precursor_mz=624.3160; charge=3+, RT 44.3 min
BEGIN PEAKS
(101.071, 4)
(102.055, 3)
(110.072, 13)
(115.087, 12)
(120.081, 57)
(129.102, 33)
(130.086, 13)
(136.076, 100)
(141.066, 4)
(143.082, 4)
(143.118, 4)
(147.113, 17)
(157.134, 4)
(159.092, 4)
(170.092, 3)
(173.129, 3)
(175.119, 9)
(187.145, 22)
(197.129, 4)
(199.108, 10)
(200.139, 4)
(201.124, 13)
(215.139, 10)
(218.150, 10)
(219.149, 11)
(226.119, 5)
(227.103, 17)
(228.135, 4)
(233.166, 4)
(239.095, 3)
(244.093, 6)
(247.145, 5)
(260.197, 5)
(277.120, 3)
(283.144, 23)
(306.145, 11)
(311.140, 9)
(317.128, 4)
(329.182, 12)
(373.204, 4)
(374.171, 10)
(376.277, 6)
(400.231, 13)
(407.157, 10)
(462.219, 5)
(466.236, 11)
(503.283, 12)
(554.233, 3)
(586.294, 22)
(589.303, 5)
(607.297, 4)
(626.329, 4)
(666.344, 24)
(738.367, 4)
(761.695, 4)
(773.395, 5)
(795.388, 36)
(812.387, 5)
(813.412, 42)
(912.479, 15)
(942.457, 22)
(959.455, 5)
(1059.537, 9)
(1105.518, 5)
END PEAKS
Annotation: 101.071 (imm(Q)); 102.055 (imm(E)); 120.081 (imm(F)); 129.102 (y1-H2O); 130.086 (y1-NH3); 136.076 (imm(Y)); 147.113 (y1); 199.108 (int PE-CO); 219.149 (int FV-CO); 227.103 (int PE); 244.093 (int DQ); 247.145 (int FV); 260.197 (y2); 277.120 (int EF); 283.144 (int FY-CO); 311.140 (int FY); 374.171 (int PEF); 400.231 (int DKR); 407.157 (int YDQ); 503.283 (y4); 586.294 (b5); 666.344 (y5); 812.387 (b7); 813.412 (y6); 912.479 (y7); 959.455 (b8); 1059.537 (y8)
ID: ADKRDPEFVFYDQLK (prob. 0.99)
Modifications: none
Calculated mass: 1869.9261 Da
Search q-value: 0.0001

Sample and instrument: Monoclonal antibodies were used to immunoprecipitate their target proteins from cell culture extracts, maize or zebrafish tissue lysates. The specific bands, identified by comparison with a negative antibody control on SDS-PAGE and Western blot, were excised and analysed by LC-MS/MS to identify the antigen. Sample details: material: SDS-PAGE gel band of immunoprecipitate; treatment: immunoprecipitation with monoclonal antibody; extract: antibody pull-down, in-gel digest. Digestion enzyme: trypsin. Fragmented by HCD.